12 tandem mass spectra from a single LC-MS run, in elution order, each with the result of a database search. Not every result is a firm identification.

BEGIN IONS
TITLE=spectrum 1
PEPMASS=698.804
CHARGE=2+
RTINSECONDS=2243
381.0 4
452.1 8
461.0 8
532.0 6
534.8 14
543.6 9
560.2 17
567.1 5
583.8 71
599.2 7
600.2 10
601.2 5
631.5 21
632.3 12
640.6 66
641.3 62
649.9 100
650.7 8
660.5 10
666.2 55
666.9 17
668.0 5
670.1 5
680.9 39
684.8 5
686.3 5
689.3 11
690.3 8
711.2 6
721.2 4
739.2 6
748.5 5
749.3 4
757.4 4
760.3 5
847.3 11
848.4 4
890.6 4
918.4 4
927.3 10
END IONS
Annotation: b4-H3PO4+ at 381.0, b5-H3PO4+ at 452.1, b4-H2O+ at 461.0, b5-H2O+ at 532.0, y12-H2O++ at 534.8, y12++ at 543.6, y6+ at 560.2, y7+ at 631.5, precursor-H3PO4++ at 649.9, b8-H3PO4+ at 739.2, y8+ at 760.3, y9+ at 847.3, y9+ iso1 at 848.4, y10+ at 918.4
Proposed sequence: ET[Phospho]PAASEAPSSAAK
Probability: 0.60
Alternatives: ETPAAS[Phospho]EAPSSAAK 0.25
Same sequence; the site is what is uncertain.

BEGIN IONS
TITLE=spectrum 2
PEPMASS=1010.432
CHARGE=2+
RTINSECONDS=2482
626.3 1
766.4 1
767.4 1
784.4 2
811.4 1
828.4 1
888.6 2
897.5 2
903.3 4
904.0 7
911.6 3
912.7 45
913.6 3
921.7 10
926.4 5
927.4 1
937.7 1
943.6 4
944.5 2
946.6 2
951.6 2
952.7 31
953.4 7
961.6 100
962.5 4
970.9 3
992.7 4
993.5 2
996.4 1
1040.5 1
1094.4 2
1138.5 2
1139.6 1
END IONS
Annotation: b6-H3PO4+ at 626.3, b8-H3PO4+ at 784.4, y8-H3PO4+ at 828.4, y8+ at 926.4, y8+ iso1 at 927.4, y9-H3PO4+ at 943.6, y9-H3PO4+ iso1 at 944.5, a9+ at 951.6, precursor-H3PO4++ at 961.6, b10-H3PO4+ at 996.4, y10-H3PO4+ at 1040.5, b10+ at 1094.4, y10+ at 1138.5, y10+ iso1 at 1139.6
Proposed sequence: NS[Phospho]LETVGTPDS[Phospho]GRGRGEK
Probability: 0.40
Alternatives: NSLETVGT[Phospho]PDS[Phospho]GRGRGEK 0.30; NSLET[Phospho]VGTPDS[Phospho]GRGRGEK 0.15
Same sequence; the site is what is uncertain.

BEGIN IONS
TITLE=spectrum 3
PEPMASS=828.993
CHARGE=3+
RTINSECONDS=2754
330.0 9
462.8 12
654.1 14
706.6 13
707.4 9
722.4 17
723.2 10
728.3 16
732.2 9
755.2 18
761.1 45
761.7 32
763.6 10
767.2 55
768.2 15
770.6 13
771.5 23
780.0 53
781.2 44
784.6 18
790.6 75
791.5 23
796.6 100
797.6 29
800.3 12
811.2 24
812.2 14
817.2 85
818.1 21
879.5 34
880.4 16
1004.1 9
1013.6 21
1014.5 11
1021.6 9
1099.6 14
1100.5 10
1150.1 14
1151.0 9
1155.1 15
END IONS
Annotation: y8++ at 462.8, y13++ at 722.4, b7+ at 728.3, b15-H3PO4++ at 732.2, y21+++ at 767.2, precursor-H3PO4+++ at 796.6, y16++ at 879.5, y18++ at 1013.6, y20++ at 1099.6, y21++ at 1150.1
Proposed sequence: VSTGDTS[Phospho]PC[Carbamidomethyl]GTEDSSPASPMHER
Probability: 0.65
Alternatives: VSTGDT[Phospho]SPC[Carbamidomethyl]GTEDSSPASPMHER 0.10; VSTGDTSPC[Carbamidomethyl]GTEDSS[Phospho]PASPMHER 0.05
Same sequence; the site is what is uncertain.

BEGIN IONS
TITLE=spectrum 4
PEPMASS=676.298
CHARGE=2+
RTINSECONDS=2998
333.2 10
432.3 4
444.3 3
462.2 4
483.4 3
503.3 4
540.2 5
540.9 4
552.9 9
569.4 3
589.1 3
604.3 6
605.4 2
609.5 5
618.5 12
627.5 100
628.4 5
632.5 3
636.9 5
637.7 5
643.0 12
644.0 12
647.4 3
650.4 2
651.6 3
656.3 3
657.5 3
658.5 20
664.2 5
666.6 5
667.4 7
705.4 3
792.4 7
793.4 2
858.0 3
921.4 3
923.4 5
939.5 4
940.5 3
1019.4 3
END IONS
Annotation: y3+ at 333.2, y4+ at 432.3, b5-H3PO4+ at 462.2, y5+ at 503.3, y6+ at 604.3, y6+ iso1 at 605.4, precursor-H3PO4++ at 627.5, b7-H3PO4+ at 650.4, precursor-H2O++ at 667.4, y7+ at 705.4, y8+ at 792.4, y8+ iso1 at 793.4, b10-H3PO4+ at 921.4, y9+ at 939.5, y9+ iso1 at 940.5, b10+ at 1019.4
Proposed sequence: SSAS[Phospho]FSTTAVSAR
Probability: 0.85
Alternatives: SS[Phospho]ASFSTTAVSAR 0.10; S[Phospho]SASFSTTAVSAR 0.05
Same sequence; the site is what is uncertain.

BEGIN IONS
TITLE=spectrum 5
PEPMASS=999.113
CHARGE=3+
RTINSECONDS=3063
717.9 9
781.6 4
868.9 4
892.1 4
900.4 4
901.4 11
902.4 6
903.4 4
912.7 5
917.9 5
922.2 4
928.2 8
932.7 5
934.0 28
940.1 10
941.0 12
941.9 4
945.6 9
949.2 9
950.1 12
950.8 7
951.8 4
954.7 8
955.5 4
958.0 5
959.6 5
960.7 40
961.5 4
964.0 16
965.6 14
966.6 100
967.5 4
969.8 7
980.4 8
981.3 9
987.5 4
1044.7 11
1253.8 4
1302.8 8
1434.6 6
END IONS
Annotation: y12++ at 717.9, y16++ at 945.6, precursor-H3PO4+++ at 966.6, y18++ at 1044.7, y22-H3PO4++ at 1253.8, y22++ at 1302.8, y12+ at 1434.6
Proposed sequence: SHS[Phospho]PTHT[Phospho]PTPETKPPTEDELHQQIK
Probability: 0.15
Alternatives: S[Phospho]HSPTHT[Phospho]PTPETKPPTEDELHQQIK 0.10; S[Phospho]HS[Phospho]PTHTPTPETKPPTEDELHQQIK 0.10; SHS[Phospho]PTHTPT[Phospho]PETKPPTEDELHQQIK 0.10
Same sequence; the site is what is uncertain.

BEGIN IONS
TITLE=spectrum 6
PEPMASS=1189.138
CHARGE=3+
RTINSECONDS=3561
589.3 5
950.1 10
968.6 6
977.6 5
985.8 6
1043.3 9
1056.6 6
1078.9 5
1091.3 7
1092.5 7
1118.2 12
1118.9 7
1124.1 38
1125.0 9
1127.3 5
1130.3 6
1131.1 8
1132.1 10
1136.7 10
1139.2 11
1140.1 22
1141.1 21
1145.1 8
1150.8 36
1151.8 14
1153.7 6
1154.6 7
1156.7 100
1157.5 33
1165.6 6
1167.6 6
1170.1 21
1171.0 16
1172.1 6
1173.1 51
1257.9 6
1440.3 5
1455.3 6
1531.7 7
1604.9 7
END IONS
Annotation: y5+ at 589.3, b17++ at 950.1, b18++ at 985.8, y29-H3PO4+++ at 1056.6, y9-NH3+ at 1092.5, y20-H2O++ at 1118.2, precursor-H3PO4+++ at 1156.7, b27-H3PO4++ at 1440.3, b30-H3PO4++ at 1604.9
Proposed sequence: GQDNQDSSHQESSLQQEAGEDSVS[Phospho]S[Phospho]GETVELK
Probability: 0.10
Alternatives: GQDNQDSSHQESSLQQEAGEDS[Phospho]VSS[Phospho]GETVELK 0.05; GQDNQDSSHQESSLQQEAGEDS[Phospho]VS[Phospho]SGETVELK 0.05; GQDNQDS[Phospho]SHQESSLQQEAGEDSVSS[Phospho]GETVELK 0.05
Same sequence; the site is what is uncertain.

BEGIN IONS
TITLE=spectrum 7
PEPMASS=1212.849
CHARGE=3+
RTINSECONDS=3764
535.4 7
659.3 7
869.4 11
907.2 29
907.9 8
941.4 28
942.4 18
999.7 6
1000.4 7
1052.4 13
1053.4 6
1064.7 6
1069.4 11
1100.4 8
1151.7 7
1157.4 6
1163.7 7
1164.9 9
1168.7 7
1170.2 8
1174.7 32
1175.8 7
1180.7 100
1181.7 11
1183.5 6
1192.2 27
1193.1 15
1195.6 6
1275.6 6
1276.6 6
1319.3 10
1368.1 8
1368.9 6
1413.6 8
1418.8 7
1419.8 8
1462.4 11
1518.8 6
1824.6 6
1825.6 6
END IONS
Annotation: y17++ at 907.2, y9+ at 941.4, y19++ at 1000.4, y10-NH3+ at 1052.4, y10-NH3+ iso1 at 1053.4, y20++ at 1064.7, y10+ at 1069.4, y21++ at 1100.4, y11+ at 1168.7, y23++ at 1192.2, y27-H3PO4++ at 1319.3, y27++ at 1368.1, y29-H3PO4++ at 1413.6, y28++ at 1418.8, y29++ at 1462.4, y30++ at 1518.8, b19+ at 1824.6, b19+ iso1 at 1825.6
Proposed sequence: GQNGEDLSTGGAS[Phospho]PSAEGEPMSESLVQPGHDSEATK
Probability: 0.75
Alternatives: GQNGEDLSTGGASPS[Phospho]AEGEPMSESLVQPGHDSEATK 0.10
Same sequence; the site is what is uncertain.

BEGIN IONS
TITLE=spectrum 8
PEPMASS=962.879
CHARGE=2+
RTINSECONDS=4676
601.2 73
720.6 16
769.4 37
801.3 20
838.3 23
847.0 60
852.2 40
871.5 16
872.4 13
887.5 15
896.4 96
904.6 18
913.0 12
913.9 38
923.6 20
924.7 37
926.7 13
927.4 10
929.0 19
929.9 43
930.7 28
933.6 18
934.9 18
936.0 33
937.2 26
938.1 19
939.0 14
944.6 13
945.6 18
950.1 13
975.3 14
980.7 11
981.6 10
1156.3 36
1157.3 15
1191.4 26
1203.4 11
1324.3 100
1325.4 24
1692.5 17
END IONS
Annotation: b5+ at 601.2, b7+ at 769.4, b8-H3PO4+ at 852.2, precursor-H3PO4++ at 913.9, y8+ at 975.3, y9+ at 1156.3, y9+ iso1 at 1157.3, b11-H3PO4+ at 1203.4, y11+ at 1324.3, y11+ iso1 at 1325.4, b14+ at 1692.5
Proposed sequence: ILDQMPAT[Phospho]PSS[Phospho]PMYVD
Probability: 0.80
Alternatives: ILDQMPAT[Phospho]PS[Phospho]SPMYVD 0.10
Same sequence; the site is what is uncertain.

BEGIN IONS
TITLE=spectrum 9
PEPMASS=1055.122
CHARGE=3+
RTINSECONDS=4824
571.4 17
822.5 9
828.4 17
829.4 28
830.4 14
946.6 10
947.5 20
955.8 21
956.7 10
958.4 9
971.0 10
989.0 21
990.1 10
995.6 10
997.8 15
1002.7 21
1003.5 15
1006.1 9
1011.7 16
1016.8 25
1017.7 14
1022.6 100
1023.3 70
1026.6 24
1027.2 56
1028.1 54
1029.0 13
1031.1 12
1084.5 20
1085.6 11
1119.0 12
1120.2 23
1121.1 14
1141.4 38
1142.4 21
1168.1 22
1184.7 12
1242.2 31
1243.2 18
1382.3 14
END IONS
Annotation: y5-NH3+ at 571.4, y16++ at 822.5, y8+ at 829.4, y8+ iso1 at 830.4, b18-H3PO4++ at 946.6, y9+ at 958.4, y18++ at 971.0, b18++ at 995.6, precursor-H3PO4+++ at 1022.6, y20++ at 1084.5, b21-H3PO4++ at 1119.0, y21++ at 1120.2, b21++ at 1168.1, y22++ at 1184.7, y23++ at 1242.2, y25++ at 1382.3
Proposed sequence: SLAES[Phospho]IDEALNC[Carbamidomethyl]HPSGPMSEEPGSAQLEK
Probability: 0.50
Alternatives: S[Phospho]LAESIDEALNC[Carbamidomethyl]HPSGPMSEEPGSAQLEK 0.35
Same sequence; the site is what is uncertain.

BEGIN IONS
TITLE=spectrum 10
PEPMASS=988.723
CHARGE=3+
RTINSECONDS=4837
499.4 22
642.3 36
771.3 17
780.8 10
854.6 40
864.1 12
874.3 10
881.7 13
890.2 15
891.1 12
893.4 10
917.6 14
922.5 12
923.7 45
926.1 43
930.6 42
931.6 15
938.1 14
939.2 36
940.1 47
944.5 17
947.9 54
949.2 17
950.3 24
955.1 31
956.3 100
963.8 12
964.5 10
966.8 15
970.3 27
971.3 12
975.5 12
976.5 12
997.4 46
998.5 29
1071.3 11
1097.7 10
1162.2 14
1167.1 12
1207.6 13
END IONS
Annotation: y8++ at 499.4, y5+ at 642.3, y6+ at 771.3, y13++ at 780.8, y14++ at 854.6, b8-H2O+ at 938.1, y16++ at 947.9, precursor-H3PO4+++ at 956.3, b17-H2O++ at 975.5, y8+ at 997.4, y8+ iso1 at 998.5, b9+ at 1071.3, b20++ at 1162.2, y10+ at 1207.6
Proposed sequence: SS[Phospho]TC[Carbamidomethyl]SS[Phospho]GEDSVFSHEPLPEEPC[Carbamidomethyl]LPR
Probability: 0.10
Alternatives: SS[Phospho]TC[Carbamidomethyl]S[Phospho]SGEDSVFSHEPLPEEPC[Carbamidomethyl]LPR 0.10; SSTC[Carbamidomethyl]S[Phospho]S[Phospho]GEDSVFSHEPLPEEPC[Carbamidomethyl]LPR 0.10; S[Phospho]STC[Carbamidomethyl]SS[Phospho]GEDSVFSHEPLPEEPC[Carbamidomethyl]LPR 0.10
Same sequence; the site is what is uncertain.

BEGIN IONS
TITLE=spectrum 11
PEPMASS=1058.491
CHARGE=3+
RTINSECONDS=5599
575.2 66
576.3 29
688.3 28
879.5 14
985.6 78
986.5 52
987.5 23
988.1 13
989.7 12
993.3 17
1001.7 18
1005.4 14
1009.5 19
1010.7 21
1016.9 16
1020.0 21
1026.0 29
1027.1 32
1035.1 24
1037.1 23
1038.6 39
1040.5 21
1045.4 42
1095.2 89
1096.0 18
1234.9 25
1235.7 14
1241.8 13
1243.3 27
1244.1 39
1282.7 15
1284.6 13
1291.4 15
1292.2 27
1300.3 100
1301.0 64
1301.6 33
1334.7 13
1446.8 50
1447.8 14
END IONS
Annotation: y5+ at 575.2, y5+ iso1 at 576.3, y6+ at 688.3, y9+ at 985.6, y9+ iso1 at 986.5, b21-H3PO4++ at 989.7, precursor-H3PO4+++ at 1026.0, b21++ at 1038.6, b22++ at 1095.2, y12+ at 1284.6, b26-H2O++ at 1291.4, b26++ at 1300.3, b14-H3PO4+ at 1334.7
Proposed sequence: S[Phospho]PQGLSDTGYSSDGISGSLGEIPSLIPSDEK
Probability: 0.35

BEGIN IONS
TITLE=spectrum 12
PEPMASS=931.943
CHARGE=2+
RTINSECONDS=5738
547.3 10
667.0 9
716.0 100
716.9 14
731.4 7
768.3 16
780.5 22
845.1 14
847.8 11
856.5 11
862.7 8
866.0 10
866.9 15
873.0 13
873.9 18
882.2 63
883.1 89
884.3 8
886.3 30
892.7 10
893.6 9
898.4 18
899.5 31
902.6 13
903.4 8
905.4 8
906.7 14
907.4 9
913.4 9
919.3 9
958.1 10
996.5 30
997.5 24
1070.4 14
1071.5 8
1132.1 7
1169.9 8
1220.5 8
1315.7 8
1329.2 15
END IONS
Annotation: y8-H3PO4+ at 768.3, b16++ or y16-H2O++ at 845.1, precursor-H3PO4++ at 883.1
Proposed sequence: RNTAPEAQESGLPS[Phospho]GLR
Probability: 0.40
Alternatives: RNTAPEAQES[Phospho]GLPSGLR 0.20
Same sequence; the site is what is uncertain.

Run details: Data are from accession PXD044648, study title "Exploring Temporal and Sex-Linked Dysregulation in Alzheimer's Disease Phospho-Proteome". organism=Mus musculus. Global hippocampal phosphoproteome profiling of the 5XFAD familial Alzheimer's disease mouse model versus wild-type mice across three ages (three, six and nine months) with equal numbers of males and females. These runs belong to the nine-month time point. Conditions of this sample: material: hippocampus; time: 9 months of age; extract: TiO2-enriched phosphopeptides. Digest: trypsin. The peptide ions were fragmented by CID; the mass spectrometer was LTQ Orbitrap Elite. Fragment masses are of low resolution, good to about 0.5 m/z.